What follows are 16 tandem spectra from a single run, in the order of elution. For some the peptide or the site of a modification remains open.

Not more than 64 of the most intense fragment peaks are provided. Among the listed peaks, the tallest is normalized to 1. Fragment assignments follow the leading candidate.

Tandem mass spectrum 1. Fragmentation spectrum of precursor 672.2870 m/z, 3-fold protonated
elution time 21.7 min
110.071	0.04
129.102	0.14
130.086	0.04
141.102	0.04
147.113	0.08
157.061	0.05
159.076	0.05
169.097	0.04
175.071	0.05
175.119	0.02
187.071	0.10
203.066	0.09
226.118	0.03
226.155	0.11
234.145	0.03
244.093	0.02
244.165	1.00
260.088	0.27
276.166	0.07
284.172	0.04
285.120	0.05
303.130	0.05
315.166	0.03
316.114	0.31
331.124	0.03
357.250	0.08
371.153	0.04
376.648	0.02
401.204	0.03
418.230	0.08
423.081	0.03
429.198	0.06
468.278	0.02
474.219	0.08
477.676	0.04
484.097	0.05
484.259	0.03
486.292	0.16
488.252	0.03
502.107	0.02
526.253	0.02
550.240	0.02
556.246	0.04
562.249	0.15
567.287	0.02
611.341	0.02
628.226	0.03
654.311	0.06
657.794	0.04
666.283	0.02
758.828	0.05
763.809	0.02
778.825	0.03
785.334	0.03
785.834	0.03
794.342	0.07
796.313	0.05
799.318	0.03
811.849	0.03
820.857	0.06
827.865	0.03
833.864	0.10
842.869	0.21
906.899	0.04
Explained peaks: {"y1 +K": 147.11, "y2 +S": 234.15, "y4 +PS": 418.23, "y15++": 758.83, "y16++ +A": 794.34, "y17++ +P": 842.87, "y19++ +GA": 906.90, "b2 +SD": 203.07, "b3 +G": 260.09, "b4 +A": 331.12, "b10++": 477.68, "b17++": 799.32, "y1-H2O": 129.10, "y1-NH3": 130.09, "y4-NH3": 401.20, "y10-NH3++": 474.22, "y16-H2O++": 785.33, "y16-NH3++": 785.83, "y17-H2O++": 833.86, "a2": 175.07, "a4": 303.13, "precursor-H2O+++": 666.28, "internal-GAP": 226.12, "internal-DGA": 244.09}
Proposed peptide: SDGAPASDSKPSSTEAAPSSK plus a calcium ion in place of two protons (+37.947 Da), site not determined 90%
Precursor neutral mass: 2013.839 Da

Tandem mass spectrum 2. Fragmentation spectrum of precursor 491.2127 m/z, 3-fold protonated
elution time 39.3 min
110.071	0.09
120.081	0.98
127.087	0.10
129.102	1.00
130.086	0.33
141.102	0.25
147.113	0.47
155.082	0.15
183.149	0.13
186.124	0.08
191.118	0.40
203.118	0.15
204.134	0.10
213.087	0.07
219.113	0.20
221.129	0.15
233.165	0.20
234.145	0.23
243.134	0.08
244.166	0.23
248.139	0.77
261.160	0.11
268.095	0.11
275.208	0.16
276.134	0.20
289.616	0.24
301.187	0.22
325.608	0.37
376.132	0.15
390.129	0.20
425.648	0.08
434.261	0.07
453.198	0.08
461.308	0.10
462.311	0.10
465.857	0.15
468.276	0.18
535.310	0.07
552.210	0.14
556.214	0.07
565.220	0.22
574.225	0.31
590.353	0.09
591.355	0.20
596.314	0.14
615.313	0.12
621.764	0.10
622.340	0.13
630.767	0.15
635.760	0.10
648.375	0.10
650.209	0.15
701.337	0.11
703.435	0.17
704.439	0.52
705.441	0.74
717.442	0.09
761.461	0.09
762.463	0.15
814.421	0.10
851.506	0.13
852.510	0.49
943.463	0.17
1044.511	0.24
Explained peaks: {"y1 +K": 147.11, "y2 +S": 234.15, "y4 +TV": 434.26, "y5 +T": 535.31, "y6 +S": 622.34, "y11++": 574.23, "y12++ +L": 630.77, "y13+++ +P": 453.20, "b6": 650.21, "y1-H2O": 129.10, "y1-NH3": 130.09, "y11-H2O++": 565.22, "y12-H2O++": 621.76}
Proposed peptide: NPLGDDEASTTVSK and a calcium ion in place of two protons (+37.947 Da), position not fixed by the fragments 90%
Precursor neutral mass: 1470.616 Da

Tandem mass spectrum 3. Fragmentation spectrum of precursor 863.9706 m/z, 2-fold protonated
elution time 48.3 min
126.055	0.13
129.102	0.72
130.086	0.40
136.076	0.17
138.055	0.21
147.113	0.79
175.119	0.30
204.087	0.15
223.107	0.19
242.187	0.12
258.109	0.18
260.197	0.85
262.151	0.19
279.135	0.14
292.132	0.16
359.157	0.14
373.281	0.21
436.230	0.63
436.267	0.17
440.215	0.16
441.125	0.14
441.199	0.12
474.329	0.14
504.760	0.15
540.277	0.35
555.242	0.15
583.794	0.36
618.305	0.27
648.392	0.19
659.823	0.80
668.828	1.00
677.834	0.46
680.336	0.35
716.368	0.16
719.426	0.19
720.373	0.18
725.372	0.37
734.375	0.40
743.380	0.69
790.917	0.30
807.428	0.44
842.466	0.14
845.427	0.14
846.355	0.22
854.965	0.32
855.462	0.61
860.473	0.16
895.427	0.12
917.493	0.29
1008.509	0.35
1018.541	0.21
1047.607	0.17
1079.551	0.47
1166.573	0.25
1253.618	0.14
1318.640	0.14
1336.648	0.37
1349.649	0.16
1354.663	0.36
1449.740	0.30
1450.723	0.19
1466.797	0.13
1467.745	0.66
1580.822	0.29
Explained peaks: {"y1 +K": 147.11, "y2 +I": 260.20, "y3 +I": 373.28, "y4 +T": 474.33, "y6 +SS": 648.39, "y7 +A": 719.43, "y10 +TNL": 1047.61, "y13++ +H[+57.0215]ED": 743.38, "y14++ +K": 807.43, "b2 +IK": 242.19, "b3 +H[+57.0215]": 436.27, "b5 +ED": 680.34, "b7 +TN": 895.43, "b8 +L": 1008.51, "b8++": 504.76, "b9 +A": 1079.55, "b9++": 540.28, "b10 +S": 1166.57, "b10++": 583.79, "b11 +S": 1253.62, "b12 +T": 1354.66, "b12++": 677.83, "b13 +I": 1467.75, "b13++": 734.38, "b14 +I": 1580.82, "b14++": 790.92, "y1-H2O": 129.10, "y1-NH3": 130.09, "b11-H2O++": 618.31, "b12-H2O": 1336.65, "b12-H2O++": 668.83, "b13-H2O": 1449.74, "b13-NH3": 1450.72, "b13-H2O++": 725.37, "precursor-H2O++": 854.97, "precursor-NH3++": 855.46}
Proposed peptide: IKH[+57.0215]EDTNLASSTIIK 90%
Error: +0.3 ppm
Intensity explained: 70%
Precursor neutral mass: 1725.927 Da

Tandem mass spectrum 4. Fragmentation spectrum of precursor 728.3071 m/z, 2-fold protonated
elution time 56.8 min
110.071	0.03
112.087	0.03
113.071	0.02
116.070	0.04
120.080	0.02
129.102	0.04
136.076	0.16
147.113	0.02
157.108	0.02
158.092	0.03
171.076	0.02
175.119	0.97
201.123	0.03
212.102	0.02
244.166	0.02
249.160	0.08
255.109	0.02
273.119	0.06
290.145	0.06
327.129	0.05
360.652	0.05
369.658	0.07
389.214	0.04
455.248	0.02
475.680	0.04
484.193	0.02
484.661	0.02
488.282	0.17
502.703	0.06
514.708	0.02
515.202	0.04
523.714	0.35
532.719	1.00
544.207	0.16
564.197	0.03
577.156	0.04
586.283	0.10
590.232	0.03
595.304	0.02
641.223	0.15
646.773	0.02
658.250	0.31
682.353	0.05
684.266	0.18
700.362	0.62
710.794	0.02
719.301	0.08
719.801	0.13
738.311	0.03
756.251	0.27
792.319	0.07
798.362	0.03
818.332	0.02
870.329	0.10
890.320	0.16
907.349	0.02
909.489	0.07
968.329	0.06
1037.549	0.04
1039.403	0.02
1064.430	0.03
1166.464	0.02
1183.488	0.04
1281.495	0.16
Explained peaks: none
Proposed peptide: unassigned
Precursor neutral mass: 1454.600 Da

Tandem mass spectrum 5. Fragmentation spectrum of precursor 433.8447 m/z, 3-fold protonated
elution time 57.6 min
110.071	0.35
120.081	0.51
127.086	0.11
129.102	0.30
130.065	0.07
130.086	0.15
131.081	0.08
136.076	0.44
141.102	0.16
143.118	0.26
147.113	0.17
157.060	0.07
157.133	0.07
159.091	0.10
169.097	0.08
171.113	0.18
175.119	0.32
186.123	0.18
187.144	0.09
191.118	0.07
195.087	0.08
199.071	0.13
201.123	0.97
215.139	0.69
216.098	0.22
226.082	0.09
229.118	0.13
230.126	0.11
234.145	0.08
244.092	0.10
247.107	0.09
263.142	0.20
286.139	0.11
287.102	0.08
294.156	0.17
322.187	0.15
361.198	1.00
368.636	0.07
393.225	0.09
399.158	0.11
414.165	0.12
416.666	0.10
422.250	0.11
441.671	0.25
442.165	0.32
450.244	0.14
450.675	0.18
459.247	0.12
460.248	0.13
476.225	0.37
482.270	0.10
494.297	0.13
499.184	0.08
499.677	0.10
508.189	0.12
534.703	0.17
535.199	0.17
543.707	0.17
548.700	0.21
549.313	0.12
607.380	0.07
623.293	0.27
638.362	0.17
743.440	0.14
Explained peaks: {"y1 +K": 147.11, "y6++": 450.68, "y7++ +D": 508.19, "y8++ +A": 543.71, "y1-H2O": 129.10, "y1-NH3": 130.09, "y6-H2O++": 441.67, "y6-NH3++": 442.17, "y7-H2O++": 499.18, "y7-NH3++": 499.68, "y8-H2O++": 534.70, "y8-NH3++": 535.20, "a2": 186.12, "internal-VAD": 286.14, "imm Y": 136.08}
Proposed peptide: NVADYYPEYK plus a calcium ion in place of two protons (+37.947 Da), site not determined 40%
Precursor neutral mass: 1298.512 Da

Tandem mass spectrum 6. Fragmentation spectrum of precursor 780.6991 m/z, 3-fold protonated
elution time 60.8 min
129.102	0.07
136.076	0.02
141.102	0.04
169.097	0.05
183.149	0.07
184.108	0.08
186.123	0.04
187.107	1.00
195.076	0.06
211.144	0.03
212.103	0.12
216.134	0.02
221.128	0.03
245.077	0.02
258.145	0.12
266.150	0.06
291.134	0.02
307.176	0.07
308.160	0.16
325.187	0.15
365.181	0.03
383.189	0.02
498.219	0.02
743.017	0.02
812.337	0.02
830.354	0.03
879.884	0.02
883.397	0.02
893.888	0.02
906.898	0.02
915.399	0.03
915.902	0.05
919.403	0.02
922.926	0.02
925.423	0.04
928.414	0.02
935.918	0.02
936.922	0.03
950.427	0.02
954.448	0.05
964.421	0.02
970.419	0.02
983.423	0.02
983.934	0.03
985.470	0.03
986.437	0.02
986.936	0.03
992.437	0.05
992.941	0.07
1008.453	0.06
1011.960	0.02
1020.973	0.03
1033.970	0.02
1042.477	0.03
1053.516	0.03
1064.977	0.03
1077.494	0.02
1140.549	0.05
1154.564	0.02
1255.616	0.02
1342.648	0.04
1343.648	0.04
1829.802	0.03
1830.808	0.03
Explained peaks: {"y2 +PA": 187.11, "y3 +A": 258.15, "y9": 925.42, "y10 +K": 1053.52, "y11 +S": 1140.55, "y20++": 1008.45, "b2 +NP": 212.10, "b3 +L": 325.19, "b8": 812.34, "b18++": 928.41, "b19++ +Q": 992.44, "b21++ +VA": 1077.49, "y2-H2O": 169.10, "b2-NH3": 195.08, "b3-H2O": 307.18, "b3-NH3": 308.16, "b4-NH3": 365.18, "b18-H2O++": 919.40, "b19-NH3++": 983.93, "a2": 184.11, "internal-PL-CO": 183.15, "internal-PL": 211.14, "internal-SK": 216.13, "internal-DE": 245.08, "internal-PLGD": 383.19, "internal-PLGDD": 498.22, "b19++ 13C": 992.94}
Proposed peptide: NPLGDDEASTTVSKTETSQVAPA with a sodium ion in place of a proton (+21.982 Da) (unlocalised) 40%
Precursor neutral mass: 2339.075 Da

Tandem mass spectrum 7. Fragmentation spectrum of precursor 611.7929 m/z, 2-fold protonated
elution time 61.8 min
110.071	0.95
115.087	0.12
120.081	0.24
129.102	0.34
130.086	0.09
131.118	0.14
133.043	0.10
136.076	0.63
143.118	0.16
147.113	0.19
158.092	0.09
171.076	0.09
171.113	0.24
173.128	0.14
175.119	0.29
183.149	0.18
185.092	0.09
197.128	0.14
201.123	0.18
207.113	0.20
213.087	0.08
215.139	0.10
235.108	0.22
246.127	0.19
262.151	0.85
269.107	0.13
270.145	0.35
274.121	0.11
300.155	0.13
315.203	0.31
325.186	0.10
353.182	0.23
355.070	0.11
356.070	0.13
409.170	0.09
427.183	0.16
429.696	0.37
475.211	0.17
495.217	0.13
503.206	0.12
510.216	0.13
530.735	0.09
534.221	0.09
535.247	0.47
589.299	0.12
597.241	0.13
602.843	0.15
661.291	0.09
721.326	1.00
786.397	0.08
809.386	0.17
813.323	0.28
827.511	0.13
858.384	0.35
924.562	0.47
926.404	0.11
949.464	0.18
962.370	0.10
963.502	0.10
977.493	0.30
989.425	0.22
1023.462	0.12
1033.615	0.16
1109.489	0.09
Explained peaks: {"y1 +K": 147.11, "y3 +PA": 315.20, "y7": 786.40, "y8 +Y": 949.46, "y9 +C[+57.0215]": 1109.49, "b2 +IC[+57.0215]": 274.12, "y1-H2O": 129.10, "y1-NH3": 130.09, "y2-NH3": 201.12, "a2": 246.13, "imm C(cam)": 133.04, "imm Y": 136.08}
Proposed peptide: IC[+57.0215]YDALD[+57.0215]PAK 20% or IC[+57.0215]YD[+57.0215]ALDPAK 20%
Too few site-determining ions to place the modification firmly.
Precursor neutral mass: 1221.571 Da

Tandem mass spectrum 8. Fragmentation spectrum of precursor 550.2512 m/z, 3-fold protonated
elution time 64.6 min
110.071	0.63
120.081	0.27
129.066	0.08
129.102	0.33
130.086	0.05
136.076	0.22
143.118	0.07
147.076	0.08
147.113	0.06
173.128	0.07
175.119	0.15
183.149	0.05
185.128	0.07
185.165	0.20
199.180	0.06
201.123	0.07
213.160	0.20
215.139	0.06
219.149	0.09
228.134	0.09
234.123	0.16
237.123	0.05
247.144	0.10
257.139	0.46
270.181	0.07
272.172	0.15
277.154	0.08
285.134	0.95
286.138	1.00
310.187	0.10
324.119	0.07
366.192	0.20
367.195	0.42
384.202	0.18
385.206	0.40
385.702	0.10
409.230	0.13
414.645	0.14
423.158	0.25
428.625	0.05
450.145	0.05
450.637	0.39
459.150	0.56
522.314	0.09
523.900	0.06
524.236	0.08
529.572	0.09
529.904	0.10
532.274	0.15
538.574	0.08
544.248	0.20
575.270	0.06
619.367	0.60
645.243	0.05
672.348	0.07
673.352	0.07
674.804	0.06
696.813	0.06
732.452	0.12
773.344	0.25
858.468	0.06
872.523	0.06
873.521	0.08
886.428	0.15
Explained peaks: {"y1 +R": 175.12, "y2 +P": 272.17, "y3 +H": 409.23, "y4 +L": 522.31, "y5 +P": 619.37, "y5++": 310.19, "y6 +L": 732.45, "y9++ +TYD[+37.9469]": 575.27, "y11++ +NE": 696.81, "precursor-H2O+++": 544.25, "imm H": 110.07, "imm Y": 136.08}
Proposed peptide: QQNETYDLPLHPR with a calcium ion in place of two protons (+37.947 Da); the site is not settled 90%
Precursor neutral mass: 1647.732 Da

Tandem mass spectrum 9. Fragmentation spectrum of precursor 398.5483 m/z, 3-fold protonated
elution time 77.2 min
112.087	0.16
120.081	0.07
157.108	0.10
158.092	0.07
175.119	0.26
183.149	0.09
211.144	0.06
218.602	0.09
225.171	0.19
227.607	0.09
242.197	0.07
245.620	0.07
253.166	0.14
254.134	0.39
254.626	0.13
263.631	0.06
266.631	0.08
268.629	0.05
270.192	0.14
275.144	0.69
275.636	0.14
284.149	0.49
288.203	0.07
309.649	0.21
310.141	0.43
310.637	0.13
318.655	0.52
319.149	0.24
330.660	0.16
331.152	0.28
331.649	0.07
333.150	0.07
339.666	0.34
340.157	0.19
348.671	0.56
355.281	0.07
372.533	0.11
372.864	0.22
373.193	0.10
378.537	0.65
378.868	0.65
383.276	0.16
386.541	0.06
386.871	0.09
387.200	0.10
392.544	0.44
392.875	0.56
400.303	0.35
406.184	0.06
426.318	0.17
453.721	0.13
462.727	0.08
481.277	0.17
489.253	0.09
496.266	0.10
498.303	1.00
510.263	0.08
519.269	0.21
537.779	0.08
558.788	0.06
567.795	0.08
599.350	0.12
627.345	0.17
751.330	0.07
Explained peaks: none
Proposed peptide: no peptide assigned
Precursor neutral mass: 1192.623 Da

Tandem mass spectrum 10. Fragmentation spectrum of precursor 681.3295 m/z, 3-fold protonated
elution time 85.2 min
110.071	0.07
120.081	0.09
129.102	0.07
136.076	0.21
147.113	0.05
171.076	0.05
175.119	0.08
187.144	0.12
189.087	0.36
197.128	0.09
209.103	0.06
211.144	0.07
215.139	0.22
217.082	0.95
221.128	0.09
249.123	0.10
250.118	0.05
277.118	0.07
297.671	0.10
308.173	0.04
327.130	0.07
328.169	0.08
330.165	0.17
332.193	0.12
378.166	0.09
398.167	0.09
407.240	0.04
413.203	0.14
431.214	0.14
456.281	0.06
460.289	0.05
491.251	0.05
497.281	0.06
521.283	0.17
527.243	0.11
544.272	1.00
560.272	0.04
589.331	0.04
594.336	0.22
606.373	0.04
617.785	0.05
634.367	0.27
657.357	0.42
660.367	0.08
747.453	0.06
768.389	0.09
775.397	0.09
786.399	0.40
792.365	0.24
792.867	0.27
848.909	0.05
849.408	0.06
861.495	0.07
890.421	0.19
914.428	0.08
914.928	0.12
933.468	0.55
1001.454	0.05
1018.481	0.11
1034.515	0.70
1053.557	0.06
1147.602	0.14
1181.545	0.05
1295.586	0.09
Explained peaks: {"y1 +R": 175.12, "y4 +PPQ": 497.28, "y5 +P": 594.34, "y5++": 297.67, "y15++": 792.37, "y16++ +L": 848.91, "y17++ +M": 914.43, "b2 +LT": 215.14, "b2-H2O": 197.13, "b3-H2O": 328.17, "a2": 187.14, "y15++ 13C": 792.87, "y16++ 13C": 849.41, "y17++ 13C": 914.93}
Proposed peptide: LTMLPEC[+57.0215]PEGAGGLPPPQR plus a sodium ion in place of a proton (+21.982 Da), site not determined 40%
Precursor neutral mass: 2040.967 Da

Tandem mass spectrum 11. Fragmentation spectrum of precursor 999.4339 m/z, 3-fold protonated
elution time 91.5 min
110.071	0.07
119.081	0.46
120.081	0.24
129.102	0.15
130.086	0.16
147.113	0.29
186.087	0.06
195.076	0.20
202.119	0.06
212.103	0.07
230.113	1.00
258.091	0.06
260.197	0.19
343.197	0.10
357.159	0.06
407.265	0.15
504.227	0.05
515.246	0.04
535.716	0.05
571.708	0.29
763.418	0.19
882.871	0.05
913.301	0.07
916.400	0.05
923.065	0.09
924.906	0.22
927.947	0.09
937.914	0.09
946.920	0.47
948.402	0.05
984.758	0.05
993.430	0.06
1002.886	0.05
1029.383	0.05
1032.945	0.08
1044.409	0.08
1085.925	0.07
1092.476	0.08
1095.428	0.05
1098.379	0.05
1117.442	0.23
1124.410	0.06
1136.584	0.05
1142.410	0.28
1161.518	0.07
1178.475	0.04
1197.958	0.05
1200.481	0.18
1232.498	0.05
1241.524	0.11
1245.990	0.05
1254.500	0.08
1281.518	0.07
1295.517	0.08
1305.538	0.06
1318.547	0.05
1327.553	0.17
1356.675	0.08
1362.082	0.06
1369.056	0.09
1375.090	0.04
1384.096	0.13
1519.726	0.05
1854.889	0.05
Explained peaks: {"y1 +K": 147.11, "y2 +I": 260.20, "y3 +F": 407.27, "y6 +PC[+57.0215]V": 763.42, "y10": 1136.58, "y13 +YGY": 1519.73, "y16 +PTH": 1854.89, "y16++": 927.95, "y18++ +GD[+37.9469]": 1032.95, "y21++ +SGI": 1161.52, "y22++ +C[+57.0215]": 1241.52, "y24++ +GD": 1327.55, "y25++ +L": 1384.10, "y25+++": 923.07, "b2 +TQ": 230.11, "b3 +L": 343.20, "b5 +GD": 515.25, "b11": 1142.41, "b21++": 1117.44, "b23++ +PC[+57.0215]": 1245.99, "b24++ +V": 1295.52, "b25++ +F": 1369.06, "y1-H2O": 129.10, "y1-NH3": 130.09, "y24-H2O++": 1318.55, "y25-H2O++": 1375.09, "b2-H2O": 212.10, "b11-H2O": 1124.41, "b20-H2O++": 1044.41, "a2": 202.12, "precursor-H2O+++": 993.43, "internal-GQ": 186.09, "internal-PC[+57.0215]": 258.09, "internal-PC[+57.0215]V": 357.16, "internal-PC[+57.0215]VF": 504.23, "imm H": 110.07, "imm F": 120.08}
Proposed peptide: TQLGDC[+57.0215]SGIGDPTHYGYSTGQPC[+57.0215]VFIK with a calcium ion in place of two protons (+37.947 Da) (unlocalised) 90%
Precursor neutral mass: 2995.280 Da

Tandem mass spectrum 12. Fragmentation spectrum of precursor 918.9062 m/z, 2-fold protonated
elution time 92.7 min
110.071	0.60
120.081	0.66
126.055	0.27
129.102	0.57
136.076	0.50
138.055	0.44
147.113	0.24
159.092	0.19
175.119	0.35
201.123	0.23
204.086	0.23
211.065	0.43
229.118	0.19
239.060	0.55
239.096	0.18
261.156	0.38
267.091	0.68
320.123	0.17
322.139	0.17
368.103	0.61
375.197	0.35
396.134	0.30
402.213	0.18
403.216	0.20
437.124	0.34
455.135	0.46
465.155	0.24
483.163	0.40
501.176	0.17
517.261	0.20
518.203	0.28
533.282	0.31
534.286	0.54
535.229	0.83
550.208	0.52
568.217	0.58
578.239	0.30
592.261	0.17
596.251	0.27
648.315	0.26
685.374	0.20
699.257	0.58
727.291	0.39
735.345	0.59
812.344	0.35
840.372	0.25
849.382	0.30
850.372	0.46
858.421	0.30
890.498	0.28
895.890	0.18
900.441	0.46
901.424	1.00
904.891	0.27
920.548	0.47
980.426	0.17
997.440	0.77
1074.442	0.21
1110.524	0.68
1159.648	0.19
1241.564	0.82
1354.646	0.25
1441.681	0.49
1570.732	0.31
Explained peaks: none
Proposed peptide: no reliable match
Precursor neutral mass: 1835.798 Da

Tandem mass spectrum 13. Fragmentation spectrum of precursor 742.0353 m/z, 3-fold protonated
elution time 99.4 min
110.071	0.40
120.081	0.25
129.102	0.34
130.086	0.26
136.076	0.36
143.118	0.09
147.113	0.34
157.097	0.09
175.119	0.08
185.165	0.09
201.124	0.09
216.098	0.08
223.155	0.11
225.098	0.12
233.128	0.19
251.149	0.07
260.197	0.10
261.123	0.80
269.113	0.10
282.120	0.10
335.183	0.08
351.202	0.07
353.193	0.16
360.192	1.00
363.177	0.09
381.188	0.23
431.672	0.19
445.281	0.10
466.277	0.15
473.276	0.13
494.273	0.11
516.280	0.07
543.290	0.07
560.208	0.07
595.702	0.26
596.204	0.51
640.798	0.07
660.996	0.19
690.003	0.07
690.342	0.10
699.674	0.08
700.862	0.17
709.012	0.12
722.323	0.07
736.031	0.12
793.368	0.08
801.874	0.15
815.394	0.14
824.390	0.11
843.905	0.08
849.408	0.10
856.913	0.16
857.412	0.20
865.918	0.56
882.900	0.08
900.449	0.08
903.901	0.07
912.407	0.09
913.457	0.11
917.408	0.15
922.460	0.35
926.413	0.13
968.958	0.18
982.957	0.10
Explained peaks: {"y1 +K": 147.11, "y2 +I": 260.20, "y12++": 700.86, "y15++ +GGD": 815.39, "y16++ +T": 865.92, "y17++ +I": 922.46, "y18+++ +H": 661.00, "y19+++ +S": 690.00, "y20+++ +G": 709.01, "b2 +VG": 157.10, "b4 +SH": 381.19, "b5 +I": 494.27, "b9": 824.39, "b17++": 882.90, "b18++ +S": 926.41, "b19++ +L": 982.96, "y1-NH3": 130.09, "y16-H2O++": 856.91, "y16-NH3++": 857.41, "y17-H2O++": 913.46, "b4-H2O": 363.18, "b18-H2O++": 917.41, "a2": 129.10, "a4": 353.19, "a5": 466.28, "precursor-H2O+++": 736.03, "internal-SL": 201.12, "internal-TGG": 216.10, "internal-HI-CO": 223.16, "internal-SH": 225.10, "internal-HI": 251.15, "internal-GSH": 282.12, "imm H": 110.07, "imm Y": 136.08, "y19+++ 13C": 690.34}
Proposed peptide: VGSHITGGDIYGIVNENSLIK + a calcium ion in place of two protons (+37.947 Da) (site open) 40%
Precursor neutral mass: 2223.084 Da

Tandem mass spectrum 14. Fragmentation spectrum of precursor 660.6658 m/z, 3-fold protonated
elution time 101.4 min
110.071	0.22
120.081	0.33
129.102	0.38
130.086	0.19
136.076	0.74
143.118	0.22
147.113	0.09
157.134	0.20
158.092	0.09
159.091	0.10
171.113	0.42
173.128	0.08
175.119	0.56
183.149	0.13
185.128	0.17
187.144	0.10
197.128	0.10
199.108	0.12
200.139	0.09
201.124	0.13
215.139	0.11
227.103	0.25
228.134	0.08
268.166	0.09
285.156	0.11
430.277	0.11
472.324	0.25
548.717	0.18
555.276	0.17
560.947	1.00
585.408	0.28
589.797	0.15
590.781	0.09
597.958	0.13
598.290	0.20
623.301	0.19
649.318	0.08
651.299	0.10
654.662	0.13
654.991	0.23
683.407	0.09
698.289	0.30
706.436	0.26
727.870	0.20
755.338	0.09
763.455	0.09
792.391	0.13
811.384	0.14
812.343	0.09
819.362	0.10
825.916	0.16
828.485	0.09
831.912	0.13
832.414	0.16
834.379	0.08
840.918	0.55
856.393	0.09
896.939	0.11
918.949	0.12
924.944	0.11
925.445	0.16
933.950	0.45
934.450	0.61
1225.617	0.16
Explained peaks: {"y1 +R": 175.12, "y4 +LLA": 472.32, "y5 +I": 585.41, "y10++": 589.80, "y12++ +YI": 727.87, "y13++ +E": 792.39, "y14++ +P": 840.92, "y14+++": 560.95, "y16++ +GE": 933.95, "b2 +LG": 171.11, "y1-NH3": 158.09, "y14-H2O++": 831.91, "y16-H2O++": 924.94, "y16-NH3++": 925.45, "a2": 143.12, "precursor-H2O+++": 654.66, "precursor-NH3+++": 654.99, "imm Y": 136.08, "y14-H2O++ 13C": 832.41, "y16++ 13C": 934.45}
Proposed peptide: LGEPEYIPSQQDILLAR plus a potassium ion in place of a proton (+37.956 Da), site not determined 90%
Precursor neutral mass: 1978.976 Da

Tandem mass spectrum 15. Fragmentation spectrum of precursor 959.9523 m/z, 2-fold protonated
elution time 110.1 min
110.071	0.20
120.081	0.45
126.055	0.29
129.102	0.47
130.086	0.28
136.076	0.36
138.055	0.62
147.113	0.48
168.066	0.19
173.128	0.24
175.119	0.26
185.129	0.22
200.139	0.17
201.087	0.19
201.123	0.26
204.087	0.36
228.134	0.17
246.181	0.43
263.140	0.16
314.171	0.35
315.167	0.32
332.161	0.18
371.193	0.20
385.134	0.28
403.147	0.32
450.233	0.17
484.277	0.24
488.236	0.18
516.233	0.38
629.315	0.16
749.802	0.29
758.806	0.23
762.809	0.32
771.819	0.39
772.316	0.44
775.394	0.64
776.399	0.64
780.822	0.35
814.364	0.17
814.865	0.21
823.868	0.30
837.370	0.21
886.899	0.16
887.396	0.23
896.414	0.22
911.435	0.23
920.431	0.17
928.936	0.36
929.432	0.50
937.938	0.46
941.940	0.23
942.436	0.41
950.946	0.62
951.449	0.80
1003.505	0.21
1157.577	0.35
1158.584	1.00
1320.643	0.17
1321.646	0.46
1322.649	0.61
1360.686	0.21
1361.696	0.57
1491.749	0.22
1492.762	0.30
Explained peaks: {"y1 +K": 147.11, "y2 +V": 246.18, "b2 +EA": 201.09, "b4 +SD": 403.15, "b5 +I": 516.23, "b6 +I": 629.32, "y1-H2O": 129.10, "y1-NH3": 130.09, "b4-H2O": 385.13, "a5": 488.24, "precursor-H2O++": 950.95, "imm F": 120.08, "precursor-H2O++ 13C": 951.45}
Proposed peptide: EASDIILTDDNFTSIVK with a calcium ion in place of two protons (+37.947 Da) (unlocalised) 40%
Precursor neutral mass: 1917.890 Da

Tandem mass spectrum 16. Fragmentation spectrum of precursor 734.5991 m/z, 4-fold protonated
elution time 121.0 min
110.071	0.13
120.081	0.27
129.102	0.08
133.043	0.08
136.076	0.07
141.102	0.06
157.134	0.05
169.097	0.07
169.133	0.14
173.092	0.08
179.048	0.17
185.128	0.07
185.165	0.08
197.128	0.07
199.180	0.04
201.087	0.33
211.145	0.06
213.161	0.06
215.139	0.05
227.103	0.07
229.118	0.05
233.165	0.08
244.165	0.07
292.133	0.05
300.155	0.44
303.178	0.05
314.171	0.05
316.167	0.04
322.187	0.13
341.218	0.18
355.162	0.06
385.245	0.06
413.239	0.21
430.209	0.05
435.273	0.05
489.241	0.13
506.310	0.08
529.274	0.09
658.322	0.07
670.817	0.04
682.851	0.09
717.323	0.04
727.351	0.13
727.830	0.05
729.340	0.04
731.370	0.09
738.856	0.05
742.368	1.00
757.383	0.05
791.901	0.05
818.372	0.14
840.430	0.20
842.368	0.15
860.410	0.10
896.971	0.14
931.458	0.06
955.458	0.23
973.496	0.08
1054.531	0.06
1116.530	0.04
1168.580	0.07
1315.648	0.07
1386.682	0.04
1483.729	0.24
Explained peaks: {"y2 +PK": 244.17, "y3 +P": 341.22, "y6 +DTC[+57.0215]": 717.32, "y7 +T": 818.37, "y8 +L": 931.46, "y12++": 727.83, "y25+++": 955.46, "b2 +AI": 185.13, "b3 +H": 322.19, "b4 +I": 435.27, "b5 +A": 506.31, "y1-H2O": 129.10, "a2": 157.13, "internal-ALD": 300.16, "internal-IALD": 413.24, "imm H": 110.07, "imm F": 120.08, "imm C(cam)": 133.04}
Proposed peptide: AIHIALDC[+57.0215]C[+57.0215]GLTGVPEQFLTDTC[+57.0215]PPK with a sodium ion in place of a proton (+21.982 Da); the site is not settled 40%
Precursor neutral mass: 2934.367 Da

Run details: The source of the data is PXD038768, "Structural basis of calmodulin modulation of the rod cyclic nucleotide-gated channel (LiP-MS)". The sample was sourced from Bos taurus. Conditions of this sample: material: rod outer segment membranes. Cleaved with trypsin. Instrument and fragmentation method: Orbitrap Exploris 480, HCD.